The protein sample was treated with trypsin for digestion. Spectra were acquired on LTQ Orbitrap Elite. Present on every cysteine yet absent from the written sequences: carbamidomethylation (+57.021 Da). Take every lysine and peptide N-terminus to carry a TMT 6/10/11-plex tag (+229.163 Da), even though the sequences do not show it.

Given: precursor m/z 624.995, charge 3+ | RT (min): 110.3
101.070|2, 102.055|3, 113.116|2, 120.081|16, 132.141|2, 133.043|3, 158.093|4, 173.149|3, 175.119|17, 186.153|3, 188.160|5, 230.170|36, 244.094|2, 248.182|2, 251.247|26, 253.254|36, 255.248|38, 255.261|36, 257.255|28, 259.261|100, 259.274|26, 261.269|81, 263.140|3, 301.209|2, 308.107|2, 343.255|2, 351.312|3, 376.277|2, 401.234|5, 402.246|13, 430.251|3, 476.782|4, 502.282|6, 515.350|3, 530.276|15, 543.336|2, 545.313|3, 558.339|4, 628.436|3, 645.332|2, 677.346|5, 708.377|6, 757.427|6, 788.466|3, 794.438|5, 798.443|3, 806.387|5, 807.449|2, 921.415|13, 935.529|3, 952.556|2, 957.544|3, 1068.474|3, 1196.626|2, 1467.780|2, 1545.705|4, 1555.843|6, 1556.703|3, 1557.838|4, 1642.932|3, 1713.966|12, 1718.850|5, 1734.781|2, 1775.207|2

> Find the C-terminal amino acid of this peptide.
Arginine, R.

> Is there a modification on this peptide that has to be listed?
None.

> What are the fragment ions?
| m/z | ion |
|---|---|
| 175.12 | y1 +R |
| 952.56 | y5 |
| 476.78 | y5++ |
| 1196.63 | y7 +ED |
| 401.23 | b2 +GN |
| 530.28 | b3 +E |
| 677.35 | b4 +F |
| 806.39 | b5 +E |
| 921.42 | b6 +D |
| 1068.47 | b7 +F |
| 158.09 | y1-NH3 |
| 515.35 | y2-NH3 |
| 628.44 | y3-NH3 |
| 788.47 | y4-NH3 |
| 935.53 | y5-NH3 |
| 502.28 | a3 |
| 102.06 | immonium E |
| 120.08 | immonium F |
| 133.04 | immonium C(cam) |
| 230.17 | intact tag |

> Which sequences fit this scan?
GNEFEDFCLKR
Estimated confidence: 0.99